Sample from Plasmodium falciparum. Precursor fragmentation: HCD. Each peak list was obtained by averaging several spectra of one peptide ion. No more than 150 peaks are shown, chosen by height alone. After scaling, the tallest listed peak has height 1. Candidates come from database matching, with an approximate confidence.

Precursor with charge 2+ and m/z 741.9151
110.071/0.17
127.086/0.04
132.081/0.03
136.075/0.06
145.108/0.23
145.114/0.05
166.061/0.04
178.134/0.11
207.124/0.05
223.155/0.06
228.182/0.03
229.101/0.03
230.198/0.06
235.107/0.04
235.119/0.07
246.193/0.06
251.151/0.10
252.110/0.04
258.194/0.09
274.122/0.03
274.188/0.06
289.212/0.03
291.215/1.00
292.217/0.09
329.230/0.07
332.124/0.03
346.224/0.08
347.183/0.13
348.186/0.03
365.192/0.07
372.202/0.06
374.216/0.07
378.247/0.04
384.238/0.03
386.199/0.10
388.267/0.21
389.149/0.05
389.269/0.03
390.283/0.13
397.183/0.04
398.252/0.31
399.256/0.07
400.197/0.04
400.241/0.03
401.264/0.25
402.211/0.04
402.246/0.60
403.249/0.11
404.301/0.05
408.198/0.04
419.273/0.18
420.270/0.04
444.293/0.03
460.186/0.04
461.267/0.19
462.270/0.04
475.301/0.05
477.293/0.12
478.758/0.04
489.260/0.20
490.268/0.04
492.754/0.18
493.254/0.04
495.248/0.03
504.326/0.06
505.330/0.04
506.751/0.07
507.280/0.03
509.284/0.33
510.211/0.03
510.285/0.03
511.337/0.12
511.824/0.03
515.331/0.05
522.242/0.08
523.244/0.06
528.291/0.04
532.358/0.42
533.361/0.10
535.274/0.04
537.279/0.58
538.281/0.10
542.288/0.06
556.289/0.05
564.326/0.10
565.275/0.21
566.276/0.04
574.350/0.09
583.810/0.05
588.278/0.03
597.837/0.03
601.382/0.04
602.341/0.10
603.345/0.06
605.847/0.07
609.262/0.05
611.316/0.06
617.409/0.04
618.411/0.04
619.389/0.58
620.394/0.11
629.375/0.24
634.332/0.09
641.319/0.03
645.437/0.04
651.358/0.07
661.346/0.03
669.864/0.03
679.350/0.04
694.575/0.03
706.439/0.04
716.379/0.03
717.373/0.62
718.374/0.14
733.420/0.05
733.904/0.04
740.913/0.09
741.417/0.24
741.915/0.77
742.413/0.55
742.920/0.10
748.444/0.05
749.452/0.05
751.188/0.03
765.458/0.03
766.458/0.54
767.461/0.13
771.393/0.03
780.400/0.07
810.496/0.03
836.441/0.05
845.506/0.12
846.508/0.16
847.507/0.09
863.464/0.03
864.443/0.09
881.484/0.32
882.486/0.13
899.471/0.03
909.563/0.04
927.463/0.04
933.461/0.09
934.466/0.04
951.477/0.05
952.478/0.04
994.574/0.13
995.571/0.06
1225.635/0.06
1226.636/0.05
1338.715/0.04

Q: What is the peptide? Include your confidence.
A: [+144.1021]-IAC[+57.0215]LDFSLQK[+144.1021] (high, 99%)

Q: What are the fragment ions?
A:
| m/z | ion |
|---|---|
| 291.215 | y1 |
| 419.273 | y2 |
| 532.358 | y3 |
| 619.389 | y4 |
| 766.458 | y5 |
| 881.484 | y6 |
| 994.574 | y7 |
| 1225.635 | y9 |
| 258.194 | b1 |
| 329.230 | b2 |
| 489.260 | b3 |
| 602.341 | b4 |
| 717.373 | b5 |
| 864.443 | b6 |
| 951.477 | b7 |
| 274.188 | y1-NH3 |
| 401.264 | y2-H2O |
| 402.246 | y2-NH3 |
| 515.331 | y3-NH3 |
| 601.382 | y4-H2O |
| 748.444 | y5-H2O |
| 933.461 | b7-H2O |
| 230.198 | a1 |
| 461.267 | a3 |
| 574.350 | a4 |
| 836.441 | a6 |
| 741.915 | parent++ |
| 235.107 | internal FS |
| 274.122 | internal C[+57.0215]L |
| 348.186 | internal FSL |
| 389.149 | internal C[+57.0215]LD |
| 460.186 | internal AC[+57.0215]LD |
| 145.108 | intact tag |
| 292.217 | y1 13C |
| 403.249 | y2-NH3 13C |
| 420.270 | y2 13C |
| 462.270 | a3 13C |
| 490.268 | b3 13C |
| 533.361 | y3 13C |
| 603.345 | b4 13C |
| 620.394 | y4 13C |
| 718.374 | b5 13C |
| 742.413 | parent++ 13C |
| 742.920 | parent++ 13C2 |
| 767.461 | y5 13C |
| 882.486 | y6 13C |
| 934.466 | b7-H2O 13C |
| 952.478 | b7 13C |
| 995.571 | y7 13C |
| 1226.636 | y9 13C |

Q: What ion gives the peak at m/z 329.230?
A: The peak at m/z 329.230 is b2: the first 2 residues (IA), charge 1+.

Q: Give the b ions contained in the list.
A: b1, b2, b3, b4, b5, b6 and b7.

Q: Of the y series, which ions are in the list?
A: y1, y2, y3, y4, y5, y6, y7 and y9.